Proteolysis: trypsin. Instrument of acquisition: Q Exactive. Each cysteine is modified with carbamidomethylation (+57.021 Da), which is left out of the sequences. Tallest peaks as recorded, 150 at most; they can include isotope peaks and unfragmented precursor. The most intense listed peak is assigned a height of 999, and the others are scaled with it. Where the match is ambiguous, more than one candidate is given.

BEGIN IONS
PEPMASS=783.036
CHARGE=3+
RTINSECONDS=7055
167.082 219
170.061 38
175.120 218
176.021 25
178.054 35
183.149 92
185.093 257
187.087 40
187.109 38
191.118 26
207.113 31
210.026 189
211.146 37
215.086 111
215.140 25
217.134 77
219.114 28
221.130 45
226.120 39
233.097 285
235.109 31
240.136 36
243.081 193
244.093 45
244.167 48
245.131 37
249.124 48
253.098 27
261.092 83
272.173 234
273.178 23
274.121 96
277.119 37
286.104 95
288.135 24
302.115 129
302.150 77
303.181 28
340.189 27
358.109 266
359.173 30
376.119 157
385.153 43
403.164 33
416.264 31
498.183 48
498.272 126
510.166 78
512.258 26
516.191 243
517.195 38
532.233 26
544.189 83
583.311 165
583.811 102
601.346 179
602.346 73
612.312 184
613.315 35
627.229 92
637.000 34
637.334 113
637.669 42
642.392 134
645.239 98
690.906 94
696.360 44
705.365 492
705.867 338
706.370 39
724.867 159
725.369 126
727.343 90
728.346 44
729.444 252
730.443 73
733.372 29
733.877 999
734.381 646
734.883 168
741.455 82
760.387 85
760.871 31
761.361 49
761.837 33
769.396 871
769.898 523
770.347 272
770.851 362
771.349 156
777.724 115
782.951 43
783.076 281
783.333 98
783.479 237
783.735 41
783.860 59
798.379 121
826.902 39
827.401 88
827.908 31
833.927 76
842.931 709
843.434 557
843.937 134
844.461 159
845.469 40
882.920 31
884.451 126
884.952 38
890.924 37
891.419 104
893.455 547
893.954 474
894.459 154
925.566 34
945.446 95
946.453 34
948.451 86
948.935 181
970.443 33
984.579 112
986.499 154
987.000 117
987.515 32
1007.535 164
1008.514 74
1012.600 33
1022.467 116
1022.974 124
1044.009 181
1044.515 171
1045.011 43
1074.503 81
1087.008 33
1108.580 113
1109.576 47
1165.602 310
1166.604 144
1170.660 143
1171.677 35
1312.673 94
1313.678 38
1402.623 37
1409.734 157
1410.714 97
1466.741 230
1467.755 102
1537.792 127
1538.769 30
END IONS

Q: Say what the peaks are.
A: 175.12 [y1], 191.12 [int(FA-CO)], 217.13 [int(PF-CO)], 219.11 [int(FA)], 221.13 [int(TF-CO)], 226.12 [int(AGP)], 233.10 [a2], 243.08 [b2-H2O], 245.13 [int(PF)], 249.12 [int(TF)], 261.09 [b2], 274.12 [int(DW-CO)], 288.14 [int(WT)], 302.12 [int(DW)], 302.15 [int(GPF)], 303.18 [y2], 358.11 [b3-H2O], 359.17 [int(GPFG)], 376.12 [b3], 385.15 [int(DWT-H2O)], 403.16 [int(DWT)], 416.26 [y3], 544.19 [b4-H2O], 583.31 [y10++], 583.81 [y10++ isotope], 601.35 [y5], 602.35 [y5 isotope], 645.24 [b5-H2O], 696.36 [y12-H2O++], 705.37 [y12++], 705.87 [y12++ isotope], 706.37 [y12++ 2nd isotope], 724.87 [y13-H2O++], 725.37 [y13-H2O++ isotope], 729.44 [y6], 730.44 [y6 isotope], 733.88 [y13++], 734.38 [y13++ isotope], 734.88 [y13++ 2nd isotope], 760.39 [y14-H2O++], 769.40 [y14++], 769.90 [y14++ isotope], 833.93 [y15-H2O++], 842.93 [y15++], 843.43 [y15++ isotope], 843.94 [y15++ 2nd isotope], 844.46 [y7], 845.47 [y7 isotope], 884.45 [y16-H2O++], 884.95 [y16-H2O++ isotope], 893.46 [y16++], 893.95 [y16++ isotope], 894.46 [y16++ 2nd isotope], 986.50 [y17++], 987.00 [y17++ isotope], 1007.54 [y8], 1044.01 [y18++], 1044.52 [y18++ isotope], 1045.01 [y18++ 2nd isotope], 1108.58 [y9], 1109.58 [y9 isotope], 1165.60 [y10], 1166.60 [y10 isotope], 1312.67 [y11], 1313.68 [y11 isotope], 1409.73 [y12], 1466.74 [y13], 1467.76 [y13 isotope], 1537.79 [y14]

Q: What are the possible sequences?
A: EMDWTFAGPFGTYDKGQLQR
Match probability: 99%
Not ruled out: -

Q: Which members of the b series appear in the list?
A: b2 and b3.

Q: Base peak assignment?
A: That peak, m/z 733.877, is y13++: the last 13 residues (GPFGTYDKGQLQR), charge 2+.

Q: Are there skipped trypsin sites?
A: 1: after K15.